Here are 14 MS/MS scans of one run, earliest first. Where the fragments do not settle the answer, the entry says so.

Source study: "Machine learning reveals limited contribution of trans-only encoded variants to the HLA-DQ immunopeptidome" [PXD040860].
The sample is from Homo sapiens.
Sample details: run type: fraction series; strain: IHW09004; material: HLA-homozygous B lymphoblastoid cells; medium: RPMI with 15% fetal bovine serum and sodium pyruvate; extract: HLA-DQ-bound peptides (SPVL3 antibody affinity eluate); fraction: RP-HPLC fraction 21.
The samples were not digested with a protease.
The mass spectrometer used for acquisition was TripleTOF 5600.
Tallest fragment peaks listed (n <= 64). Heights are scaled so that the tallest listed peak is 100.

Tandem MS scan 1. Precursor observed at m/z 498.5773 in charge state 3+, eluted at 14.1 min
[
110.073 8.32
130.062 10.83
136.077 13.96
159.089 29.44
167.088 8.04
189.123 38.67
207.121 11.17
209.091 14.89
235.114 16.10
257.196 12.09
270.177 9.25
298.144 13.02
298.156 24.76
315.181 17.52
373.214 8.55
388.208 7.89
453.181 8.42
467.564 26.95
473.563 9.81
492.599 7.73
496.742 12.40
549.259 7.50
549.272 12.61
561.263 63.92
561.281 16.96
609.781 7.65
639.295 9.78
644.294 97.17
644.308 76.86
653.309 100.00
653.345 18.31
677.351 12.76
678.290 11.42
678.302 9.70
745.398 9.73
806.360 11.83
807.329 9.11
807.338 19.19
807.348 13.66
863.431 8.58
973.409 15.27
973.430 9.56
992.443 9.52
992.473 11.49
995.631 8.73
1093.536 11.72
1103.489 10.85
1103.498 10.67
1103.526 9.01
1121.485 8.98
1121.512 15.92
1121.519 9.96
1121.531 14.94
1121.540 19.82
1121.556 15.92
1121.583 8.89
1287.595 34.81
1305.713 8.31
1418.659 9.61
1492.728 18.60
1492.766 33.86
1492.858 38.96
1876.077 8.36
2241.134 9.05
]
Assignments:
imm. H: 110.073
imm. W: 159.089
y2+: 189.123
b2-NH3+: 298.156
b2+: 315.181
y4+: 373.214
b8++: 496.742
int PHGAW: 549.259
b9++: 561.263
b10++: 609.781
b11-H2O++: 644.294
b11++: 653.309
b6+: 677.351
int PHGAWE: 678.302
b7+: 863.431
b8+: 992.473
b9-H2O+: 1103.498
b9+: 1121.519
b11-H2O+: 1287.595
Interpretation: WKPHGAWEEPSLG (confidence 0.99)

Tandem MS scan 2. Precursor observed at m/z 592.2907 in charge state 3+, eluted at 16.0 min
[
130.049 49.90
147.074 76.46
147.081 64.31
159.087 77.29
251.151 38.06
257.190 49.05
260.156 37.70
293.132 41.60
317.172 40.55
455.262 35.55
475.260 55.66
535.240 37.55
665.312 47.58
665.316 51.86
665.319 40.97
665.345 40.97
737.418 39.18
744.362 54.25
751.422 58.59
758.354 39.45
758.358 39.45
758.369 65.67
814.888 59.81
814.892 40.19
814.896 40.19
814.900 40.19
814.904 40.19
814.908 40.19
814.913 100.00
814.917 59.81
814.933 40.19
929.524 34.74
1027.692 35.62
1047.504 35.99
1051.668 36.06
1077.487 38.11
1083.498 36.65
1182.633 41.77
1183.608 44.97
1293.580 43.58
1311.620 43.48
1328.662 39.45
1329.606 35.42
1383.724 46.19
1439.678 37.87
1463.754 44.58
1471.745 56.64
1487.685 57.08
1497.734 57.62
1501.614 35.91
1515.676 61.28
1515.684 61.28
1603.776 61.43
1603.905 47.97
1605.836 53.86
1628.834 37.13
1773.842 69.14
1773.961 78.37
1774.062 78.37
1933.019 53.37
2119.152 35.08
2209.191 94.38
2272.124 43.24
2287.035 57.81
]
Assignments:
y1-NH3+: 130.049
y1+: 147.074
b2+: 251.151
y2+: 260.156
b11++: 665.316
b6+: 737.418
b12++: 758.358
b13++: 814.900
b11-H2O+: 1311.620
b11+: 1329.606
b12+: 1515.684
Interpretation: IHMKQVGYEDQWLQ (confidence 0.90)

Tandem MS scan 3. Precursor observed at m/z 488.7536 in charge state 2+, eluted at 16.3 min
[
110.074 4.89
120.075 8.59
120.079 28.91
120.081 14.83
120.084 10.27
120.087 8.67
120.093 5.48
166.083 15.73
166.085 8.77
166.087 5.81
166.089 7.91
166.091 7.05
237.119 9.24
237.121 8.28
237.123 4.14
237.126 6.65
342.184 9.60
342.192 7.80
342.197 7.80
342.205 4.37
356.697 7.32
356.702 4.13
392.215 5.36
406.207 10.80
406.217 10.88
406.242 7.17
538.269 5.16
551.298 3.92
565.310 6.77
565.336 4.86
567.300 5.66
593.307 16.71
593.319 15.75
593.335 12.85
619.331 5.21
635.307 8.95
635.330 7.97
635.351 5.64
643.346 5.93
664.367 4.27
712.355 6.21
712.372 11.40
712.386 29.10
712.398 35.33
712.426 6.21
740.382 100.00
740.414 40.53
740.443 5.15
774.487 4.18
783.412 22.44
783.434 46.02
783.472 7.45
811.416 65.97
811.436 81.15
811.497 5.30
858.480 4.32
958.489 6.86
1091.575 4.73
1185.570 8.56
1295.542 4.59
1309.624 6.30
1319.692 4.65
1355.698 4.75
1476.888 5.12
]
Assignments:
imm. F: 120.081
y1+: 166.087
y2+: 237.123
b3+: 342.192
b8++: 406.217
y5+: 538.269
b6+: 593.319
y6+: 635.330
a7+: 712.398
b7+: 740.382
a8+: 783.434
b8+: 811.416
Interpretation: ARNPPGFAF (confidence 0.85) or something else (confidence 0.15)

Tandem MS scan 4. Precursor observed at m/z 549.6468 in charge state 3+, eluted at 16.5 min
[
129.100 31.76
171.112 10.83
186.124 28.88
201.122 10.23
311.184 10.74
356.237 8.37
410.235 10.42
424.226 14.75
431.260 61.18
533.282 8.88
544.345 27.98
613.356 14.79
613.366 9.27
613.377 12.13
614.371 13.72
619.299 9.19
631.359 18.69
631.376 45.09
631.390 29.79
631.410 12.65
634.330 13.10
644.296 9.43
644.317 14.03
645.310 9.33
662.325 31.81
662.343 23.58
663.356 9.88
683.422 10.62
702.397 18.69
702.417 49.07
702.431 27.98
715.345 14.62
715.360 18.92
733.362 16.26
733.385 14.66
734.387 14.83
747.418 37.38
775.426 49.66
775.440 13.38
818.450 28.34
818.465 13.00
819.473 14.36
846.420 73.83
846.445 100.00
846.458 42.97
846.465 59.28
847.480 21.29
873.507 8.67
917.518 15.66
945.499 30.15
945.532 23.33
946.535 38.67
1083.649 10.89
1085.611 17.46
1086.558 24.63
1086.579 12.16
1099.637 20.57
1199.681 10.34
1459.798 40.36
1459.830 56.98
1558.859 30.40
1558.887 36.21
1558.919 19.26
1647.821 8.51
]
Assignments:
y2-H2O+: 171.112
b3+: 311.184
y5+: 431.260
y6+: 544.345
y7-H2O+: 613.366
y7+: 631.376
a6+: 634.330
b6-H2O+: 644.317
b6+: 662.325
y8+: 702.417
a8+: 818.450
b8+: 846.445
b11-NH3+: 1086.558
Interpretation: GPRSYTIAVASLGKGVA (confidence 0.85) or something else (confidence 0.15)

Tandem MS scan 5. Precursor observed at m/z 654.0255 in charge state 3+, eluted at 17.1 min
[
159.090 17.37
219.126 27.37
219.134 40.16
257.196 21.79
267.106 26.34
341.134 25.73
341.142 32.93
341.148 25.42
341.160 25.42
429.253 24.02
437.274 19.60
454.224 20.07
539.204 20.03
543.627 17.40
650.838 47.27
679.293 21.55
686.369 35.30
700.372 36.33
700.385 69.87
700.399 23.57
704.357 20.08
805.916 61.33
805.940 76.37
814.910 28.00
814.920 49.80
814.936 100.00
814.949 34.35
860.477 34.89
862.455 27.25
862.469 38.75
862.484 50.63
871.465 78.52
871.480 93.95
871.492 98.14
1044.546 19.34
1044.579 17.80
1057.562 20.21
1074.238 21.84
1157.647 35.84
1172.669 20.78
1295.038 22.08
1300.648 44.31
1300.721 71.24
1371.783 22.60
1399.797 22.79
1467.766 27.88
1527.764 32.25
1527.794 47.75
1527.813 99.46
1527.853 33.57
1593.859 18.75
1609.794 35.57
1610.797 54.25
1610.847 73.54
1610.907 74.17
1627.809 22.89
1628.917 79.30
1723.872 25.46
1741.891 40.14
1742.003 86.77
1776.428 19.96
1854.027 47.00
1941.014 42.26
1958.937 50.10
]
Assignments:
y2+: 219.134
b3+: 341.148
b4+: 454.224
b11++: 650.838
b6-H2O+: 686.369
b12++: 700.372
b6+: 704.357
b14-H2O++: 805.916
b14++: 814.936
b7+: 860.477
b15-H2O++: 862.469
b15++: 871.465
b9+: 1044.546
b11+: 1300.648
b13+: 1527.794
b14-H2O+: 1610.847
b15+: 1741.891
Interpretation: PENILHRSPQQVQTLLS (confidence 0.99)

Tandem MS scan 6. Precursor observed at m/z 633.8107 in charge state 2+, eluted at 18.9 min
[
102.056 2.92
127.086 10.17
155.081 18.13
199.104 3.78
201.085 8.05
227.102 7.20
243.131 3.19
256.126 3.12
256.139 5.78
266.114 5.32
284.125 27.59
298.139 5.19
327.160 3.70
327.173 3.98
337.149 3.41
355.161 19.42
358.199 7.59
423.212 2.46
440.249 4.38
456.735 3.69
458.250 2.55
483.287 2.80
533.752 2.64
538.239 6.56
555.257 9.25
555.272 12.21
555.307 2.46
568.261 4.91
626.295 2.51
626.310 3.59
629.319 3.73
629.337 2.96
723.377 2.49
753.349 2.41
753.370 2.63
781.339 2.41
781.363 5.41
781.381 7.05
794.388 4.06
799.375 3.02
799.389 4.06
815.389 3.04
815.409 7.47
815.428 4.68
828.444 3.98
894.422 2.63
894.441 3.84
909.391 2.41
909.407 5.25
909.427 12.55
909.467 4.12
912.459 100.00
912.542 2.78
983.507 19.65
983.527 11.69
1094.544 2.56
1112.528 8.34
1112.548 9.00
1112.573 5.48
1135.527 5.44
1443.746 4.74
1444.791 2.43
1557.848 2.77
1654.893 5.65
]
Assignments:
imm. E: 102.056
a2+: 127.086
b2+: 155.081
int PE: 227.102
y2-H2O+: 243.131
a3+: 256.126
b3-H2O+: 266.114
b3+: 284.125
int PEA: 298.139
b4-H2O+: 337.149
b4+: 355.161
y3+: 358.199
y7++: 456.735
int PWRD: 555.272
b10++: 568.261
y5+: 629.319
int PWRDPE: 781.363
b7+: 794.388
y6+: 815.409
y7-H2O+: 894.441
b8+: 909.427
y7+: 912.459
y8+: 983.507
y9-H2O+: 1094.544
y9+: 1112.528
b10+: 1135.527
Interpretation: GPEAPWRDPEL (confidence 0.99)

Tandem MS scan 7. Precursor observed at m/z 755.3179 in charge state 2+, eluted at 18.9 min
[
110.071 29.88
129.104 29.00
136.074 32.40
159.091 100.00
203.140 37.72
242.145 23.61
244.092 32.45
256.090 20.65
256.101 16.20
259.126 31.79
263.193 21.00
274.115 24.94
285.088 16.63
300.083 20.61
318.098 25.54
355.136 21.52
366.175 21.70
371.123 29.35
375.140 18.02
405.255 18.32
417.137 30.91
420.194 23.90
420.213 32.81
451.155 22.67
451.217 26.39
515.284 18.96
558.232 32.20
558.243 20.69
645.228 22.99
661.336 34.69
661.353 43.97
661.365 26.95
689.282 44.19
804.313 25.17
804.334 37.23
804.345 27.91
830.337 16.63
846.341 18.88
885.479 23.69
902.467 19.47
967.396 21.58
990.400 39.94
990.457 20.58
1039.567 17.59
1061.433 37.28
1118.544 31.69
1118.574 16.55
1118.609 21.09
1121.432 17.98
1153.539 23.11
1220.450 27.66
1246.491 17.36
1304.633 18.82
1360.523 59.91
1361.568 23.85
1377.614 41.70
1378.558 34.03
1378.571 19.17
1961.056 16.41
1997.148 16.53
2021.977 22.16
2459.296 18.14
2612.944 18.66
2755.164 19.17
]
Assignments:
imm. W: 159.091
y2+: 203.140
int DWD: 417.137
b5+: 558.243
b11-H2O++: 645.228
b6+: 689.282
b7+: 804.313
b8+: 990.400
b10+: 1220.450
b12-H2O+: 1360.523
Interpretation: GKENEMDWDDSAL (confidence 0.90)

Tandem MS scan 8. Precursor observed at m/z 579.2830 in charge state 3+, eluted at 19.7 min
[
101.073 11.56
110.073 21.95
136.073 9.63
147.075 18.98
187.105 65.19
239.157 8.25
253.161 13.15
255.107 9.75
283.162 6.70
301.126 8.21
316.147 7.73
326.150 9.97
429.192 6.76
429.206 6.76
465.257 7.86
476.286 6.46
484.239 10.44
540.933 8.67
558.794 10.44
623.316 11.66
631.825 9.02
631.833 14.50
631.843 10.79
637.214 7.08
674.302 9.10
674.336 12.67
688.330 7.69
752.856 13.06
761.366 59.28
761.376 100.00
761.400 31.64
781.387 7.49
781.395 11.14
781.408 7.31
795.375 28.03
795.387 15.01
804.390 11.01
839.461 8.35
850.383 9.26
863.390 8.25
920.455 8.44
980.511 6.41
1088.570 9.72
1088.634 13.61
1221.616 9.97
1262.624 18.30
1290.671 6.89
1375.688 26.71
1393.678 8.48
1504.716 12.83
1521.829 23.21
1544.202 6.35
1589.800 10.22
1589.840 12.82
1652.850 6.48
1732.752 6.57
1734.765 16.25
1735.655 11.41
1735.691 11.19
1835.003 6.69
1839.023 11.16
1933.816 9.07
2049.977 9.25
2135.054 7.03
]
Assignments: -
Interpretation: no peptide assigned

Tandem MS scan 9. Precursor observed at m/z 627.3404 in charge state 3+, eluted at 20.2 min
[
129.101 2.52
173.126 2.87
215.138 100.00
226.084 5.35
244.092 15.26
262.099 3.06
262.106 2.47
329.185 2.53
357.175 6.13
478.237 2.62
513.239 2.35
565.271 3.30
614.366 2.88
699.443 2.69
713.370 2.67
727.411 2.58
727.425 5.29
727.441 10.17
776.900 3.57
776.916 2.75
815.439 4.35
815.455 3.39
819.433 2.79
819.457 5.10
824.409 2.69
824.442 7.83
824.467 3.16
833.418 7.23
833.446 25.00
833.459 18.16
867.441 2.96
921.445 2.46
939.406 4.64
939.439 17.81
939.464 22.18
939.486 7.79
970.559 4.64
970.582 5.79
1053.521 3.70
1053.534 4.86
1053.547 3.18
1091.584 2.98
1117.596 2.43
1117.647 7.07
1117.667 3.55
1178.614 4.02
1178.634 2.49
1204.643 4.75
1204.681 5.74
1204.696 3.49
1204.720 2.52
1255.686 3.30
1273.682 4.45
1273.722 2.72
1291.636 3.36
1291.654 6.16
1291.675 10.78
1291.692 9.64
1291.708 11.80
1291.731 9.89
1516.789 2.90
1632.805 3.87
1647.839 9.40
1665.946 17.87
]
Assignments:
y2+: 215.138
b3-H2O+: 244.092
b3+: 262.106
b4-H2O+: 357.175
b15++: 776.900
b8+: 824.409
b16-H2O++: 824.442
b16++: 833.446
b9-H2O+: 921.445
b9+: 939.439
b16-H2O+: 1647.839
Interpretation: SSSISSFKDPKISTSLPV (confidence 0.90)

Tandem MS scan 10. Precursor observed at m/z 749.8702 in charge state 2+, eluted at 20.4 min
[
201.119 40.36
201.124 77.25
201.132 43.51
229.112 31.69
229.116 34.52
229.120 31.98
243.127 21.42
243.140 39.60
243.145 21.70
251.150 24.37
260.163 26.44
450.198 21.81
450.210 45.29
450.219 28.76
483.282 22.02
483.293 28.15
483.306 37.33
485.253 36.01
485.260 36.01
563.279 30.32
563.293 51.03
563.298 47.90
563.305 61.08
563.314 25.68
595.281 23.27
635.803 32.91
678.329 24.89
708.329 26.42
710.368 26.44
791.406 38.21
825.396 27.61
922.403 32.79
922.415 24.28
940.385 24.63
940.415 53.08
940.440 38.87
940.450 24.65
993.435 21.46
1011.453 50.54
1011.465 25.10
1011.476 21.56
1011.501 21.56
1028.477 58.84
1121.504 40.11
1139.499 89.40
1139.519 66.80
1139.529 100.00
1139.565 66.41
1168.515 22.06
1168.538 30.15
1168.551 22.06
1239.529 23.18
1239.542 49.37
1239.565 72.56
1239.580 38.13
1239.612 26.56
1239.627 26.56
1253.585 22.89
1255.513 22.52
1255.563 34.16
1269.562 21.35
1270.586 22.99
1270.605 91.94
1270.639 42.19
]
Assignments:
a2+: 201.124
b2+: 229.120
y2-NH3+: 243.140
y2+: 260.163
int PSQH: 450.210
int PSQHI: 563.298
y11++: 635.803
b6+: 678.329
y6+: 708.329
int PSQHIF: 710.368
b7+: 791.406
y8-H2O+: 940.450
b10+: 1168.538
b11+: 1239.565
y11-NH3+: 1253.585
y11+: 1270.605
Interpretation: VEPSQHIFDDAQL (confidence 0.90)

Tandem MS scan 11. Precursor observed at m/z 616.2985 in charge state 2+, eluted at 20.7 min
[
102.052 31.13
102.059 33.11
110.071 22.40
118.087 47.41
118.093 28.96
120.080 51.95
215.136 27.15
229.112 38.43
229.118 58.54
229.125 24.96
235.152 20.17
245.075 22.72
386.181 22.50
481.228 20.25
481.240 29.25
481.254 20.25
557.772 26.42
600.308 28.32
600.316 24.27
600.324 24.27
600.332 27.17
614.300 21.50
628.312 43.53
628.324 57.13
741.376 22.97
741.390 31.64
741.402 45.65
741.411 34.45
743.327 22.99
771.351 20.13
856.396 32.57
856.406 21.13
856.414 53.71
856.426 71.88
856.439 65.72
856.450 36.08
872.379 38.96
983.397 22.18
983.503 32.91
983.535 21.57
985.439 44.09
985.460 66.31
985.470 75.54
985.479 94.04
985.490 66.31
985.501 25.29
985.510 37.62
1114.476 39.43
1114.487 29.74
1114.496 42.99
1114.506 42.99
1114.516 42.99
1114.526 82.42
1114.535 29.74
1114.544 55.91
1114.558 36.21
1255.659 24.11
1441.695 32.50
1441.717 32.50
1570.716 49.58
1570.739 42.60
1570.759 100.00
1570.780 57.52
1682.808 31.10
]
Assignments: -
Interpretation: none found

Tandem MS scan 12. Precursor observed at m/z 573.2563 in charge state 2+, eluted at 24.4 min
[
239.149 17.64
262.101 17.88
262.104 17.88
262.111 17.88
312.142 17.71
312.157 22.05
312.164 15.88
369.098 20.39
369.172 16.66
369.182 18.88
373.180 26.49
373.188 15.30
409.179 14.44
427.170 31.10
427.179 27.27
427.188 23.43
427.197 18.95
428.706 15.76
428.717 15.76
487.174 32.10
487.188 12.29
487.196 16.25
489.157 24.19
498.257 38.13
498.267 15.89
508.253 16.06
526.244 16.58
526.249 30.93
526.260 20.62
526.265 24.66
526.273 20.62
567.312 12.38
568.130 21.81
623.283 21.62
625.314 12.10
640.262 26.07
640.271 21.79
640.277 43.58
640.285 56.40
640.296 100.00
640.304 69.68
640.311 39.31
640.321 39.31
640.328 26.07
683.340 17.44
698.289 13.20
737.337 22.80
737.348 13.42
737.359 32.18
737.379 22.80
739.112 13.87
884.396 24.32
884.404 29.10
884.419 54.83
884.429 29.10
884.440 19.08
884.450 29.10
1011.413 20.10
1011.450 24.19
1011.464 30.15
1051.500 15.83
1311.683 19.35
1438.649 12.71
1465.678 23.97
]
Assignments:
y2+: 262.104
b3+: 312.157
y3+: 409.179
b4+: 427.179
a5+: 498.257
b5+: 526.249
b6+: 640.296
b7+: 737.348
b8+: 884.419
Interpretation: DPVDVNPFQD (confidence 0.85) or something else (confidence 0.15)

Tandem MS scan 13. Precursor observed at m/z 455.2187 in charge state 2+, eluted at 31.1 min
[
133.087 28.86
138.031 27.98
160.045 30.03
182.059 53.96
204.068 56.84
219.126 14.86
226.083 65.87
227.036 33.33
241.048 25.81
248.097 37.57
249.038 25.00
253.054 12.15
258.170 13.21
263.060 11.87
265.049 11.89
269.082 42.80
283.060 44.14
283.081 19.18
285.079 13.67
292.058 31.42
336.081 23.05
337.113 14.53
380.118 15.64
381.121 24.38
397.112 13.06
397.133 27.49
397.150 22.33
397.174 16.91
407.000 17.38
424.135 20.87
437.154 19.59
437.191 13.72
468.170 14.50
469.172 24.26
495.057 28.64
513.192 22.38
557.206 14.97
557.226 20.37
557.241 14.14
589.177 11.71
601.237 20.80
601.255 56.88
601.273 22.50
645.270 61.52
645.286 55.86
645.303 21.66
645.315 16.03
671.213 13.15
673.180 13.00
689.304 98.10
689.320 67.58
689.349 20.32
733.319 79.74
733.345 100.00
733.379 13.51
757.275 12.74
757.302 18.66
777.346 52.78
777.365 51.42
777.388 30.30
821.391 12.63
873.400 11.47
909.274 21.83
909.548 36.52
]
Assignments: -
Interpretation: unidentified

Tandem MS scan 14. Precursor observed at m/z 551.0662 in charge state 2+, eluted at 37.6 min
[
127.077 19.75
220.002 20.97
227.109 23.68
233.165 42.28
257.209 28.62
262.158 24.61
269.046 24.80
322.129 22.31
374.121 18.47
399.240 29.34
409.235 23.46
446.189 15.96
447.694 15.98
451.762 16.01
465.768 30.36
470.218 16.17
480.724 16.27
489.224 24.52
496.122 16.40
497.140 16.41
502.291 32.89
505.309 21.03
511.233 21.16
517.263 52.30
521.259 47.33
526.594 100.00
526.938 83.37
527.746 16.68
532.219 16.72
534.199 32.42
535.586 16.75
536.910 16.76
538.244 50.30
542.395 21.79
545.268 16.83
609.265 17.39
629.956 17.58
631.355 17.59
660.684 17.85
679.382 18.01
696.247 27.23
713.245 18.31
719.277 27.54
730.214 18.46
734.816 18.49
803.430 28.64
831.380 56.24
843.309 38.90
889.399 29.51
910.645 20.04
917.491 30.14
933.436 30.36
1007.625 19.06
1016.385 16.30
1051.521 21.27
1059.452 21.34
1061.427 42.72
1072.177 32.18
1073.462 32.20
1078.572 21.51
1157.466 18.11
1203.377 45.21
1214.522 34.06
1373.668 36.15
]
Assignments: -
Interpretation: none found